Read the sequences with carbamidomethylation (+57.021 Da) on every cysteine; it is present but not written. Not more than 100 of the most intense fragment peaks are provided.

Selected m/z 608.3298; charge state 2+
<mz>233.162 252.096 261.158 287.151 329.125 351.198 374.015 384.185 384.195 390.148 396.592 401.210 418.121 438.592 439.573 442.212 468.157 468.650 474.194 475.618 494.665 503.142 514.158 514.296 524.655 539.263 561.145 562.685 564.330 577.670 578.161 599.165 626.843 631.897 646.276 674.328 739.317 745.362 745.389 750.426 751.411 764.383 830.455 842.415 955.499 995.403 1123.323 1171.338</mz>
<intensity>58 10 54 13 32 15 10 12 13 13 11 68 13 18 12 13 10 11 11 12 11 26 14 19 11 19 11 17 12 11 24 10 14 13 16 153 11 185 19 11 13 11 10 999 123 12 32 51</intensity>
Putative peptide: FILPACLPER
P(correct): 0.80
Competing matches: FIIPACLPER (0.20)
Precursor neutral mass: 1214.645 Da
Matched peaks (first sequence): 401.210 is y3 +PER | 514.296 is y4 +L | 674.328 is y5 +C | 745.362 is y6 +A | 842.415 is y7 +P | 955.499 is y8 +L | 261.158 is b2 +FI | 384.185 is y3-NH3 | 233.162 is a2 | 329.125 is PAC internal | 442.212 is LPAC internal | 539.263 is PACLP internal

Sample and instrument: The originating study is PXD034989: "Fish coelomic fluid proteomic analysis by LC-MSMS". Cleaved with trypsin. The instrument in this experiment was timsTOF Pro.